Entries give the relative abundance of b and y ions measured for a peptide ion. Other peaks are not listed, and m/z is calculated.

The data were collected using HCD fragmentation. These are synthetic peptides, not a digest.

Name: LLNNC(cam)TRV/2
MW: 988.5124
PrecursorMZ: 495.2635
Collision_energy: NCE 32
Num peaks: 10
227.175 11 b2
274.187 3 y2
325.158 1 y5(2+)
341.218 1 b3
375.235 6 y3
438.721 1 y7(2+)
535.266 11 y4
649.309 22 y5
763.352 100 y6
876.436 18 y7

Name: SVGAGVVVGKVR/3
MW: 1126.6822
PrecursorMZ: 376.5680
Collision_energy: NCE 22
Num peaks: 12
187.108 14 b2
244.129 1 b3
329.224 4 y6(2+)
378.758 2 y7(2+)
407.269 10 y8(2+)
442.787 4 y9(2+)
459.304 10 y4
471.298 100 y10(2+)
520.832 2 y11(2+)
558.372 13 y5
657.441 15 y6
813.531 2 y8

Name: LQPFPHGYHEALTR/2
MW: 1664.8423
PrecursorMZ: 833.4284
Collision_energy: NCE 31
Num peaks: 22
175.119 7 y1
242.150 50 b2
276.167 4 y2
339.203 6 b3
389.251 2 y3
460.288 11 y4
473.741 4 y8(2+)
486.271 1 b4
542.270 41 y9(2+)
589.330 7 y5
590.797 100 y10(2+)
664.331 10 y11(2+)
712.857 56 y12(2+)
726.389 15 y6
889.453 11 y7
946.474 50 y8
1077.526 1 b9
1083.533 17 y9
1180.586 84 y10
1277.606 1 b11
1327.654 11 y11
1424.707 55 y12

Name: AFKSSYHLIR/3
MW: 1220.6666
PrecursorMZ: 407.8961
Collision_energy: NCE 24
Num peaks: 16
175.119 14 y1
219.113 9 b2
269.677 17 y4(2+)
288.203 16 y2
351.208 6 y5(2+)
394.724 6 y6(2+)
401.287 31 y3
411.201 9 b7(2+)
438.240 58 y7(2+)
502.288 100 y8(2+)
538.346 14 y4
575.822 14 y9(2+)
684.335 5 b6
701.409 5 y5
788.441 9 y6
875.473 22 y7

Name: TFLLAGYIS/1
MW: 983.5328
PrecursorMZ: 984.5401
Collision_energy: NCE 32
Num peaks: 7
219.134 9 y2
249.123 83 b2
362.207 100 b3
475.292 19 b4
546.329 9 b5
603.350 20 b6
766.413 13 b7

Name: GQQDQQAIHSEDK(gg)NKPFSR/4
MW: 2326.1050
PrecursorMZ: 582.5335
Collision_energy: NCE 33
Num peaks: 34
175.119 5 y1
186.087 53 b2
253.640 7 y4(2+)
262.151 5 y2
314.146 4 b3
317.687 3 y5(2+)
409.219 4 y3
429.173 2 b4
486.908 23 y11(3+)
495.778 20 y7(2+)
506.272 93 y4
524.602 6 y12(3+)
548.281 25 y13(3+)
565.256 5 b14(3+)
590.968 11 y14(3+)
617.812 6 y9(2+)
633.654 8 y15(3+)
634.367 12 y5
661.328 56 y10(2+)
671.996 48 y16(3+)
689.328 5 b17(3+)
714.682 18 y17(3+)
729.858 100 y11(2+)
748.410 14 y6
786.400 30 y12(2+)
821.918 37 y13(2+)
885.948 13 y14(2+)
949.977 8 y15(2+)
990.548 5 y7
1007.490 7 y16(2+)
1105.575 4 y8
1234.617 3 y9
1321.650 7 y10
1458.708 2 y11

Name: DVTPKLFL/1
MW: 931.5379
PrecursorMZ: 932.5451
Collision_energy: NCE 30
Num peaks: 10
215.103 12 b2
279.170 3 y2
316.150 10 b3
392.254 3 y3
520.349 8 y4
541.298 7 b5
617.402 100 y5
654.382 63 b6
718.450 8 y6
801.451 21 b7

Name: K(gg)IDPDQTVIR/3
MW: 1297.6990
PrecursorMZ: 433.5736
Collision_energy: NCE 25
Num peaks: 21
175.119 20 y1
194.139 1 y3(2+)
236.132 4 b3(2+)
244.663 4 y4(2+)
284.658 6 b4(2+)
288.203 41 y2
308.692 3 y5(2+)
342.172 19 b5(2+)
356.229 23 b2
387.271 62 y3
414.732 8 y7(2+)
456.725 5 b7(2+)
471.256 76 b3
488.319 100 y4
568.309 12 b4
616.378 30 y5
683.336 35 b5
731.405 3 y6
811.394 14 b6
828.457 3 y7
912.442 3 b7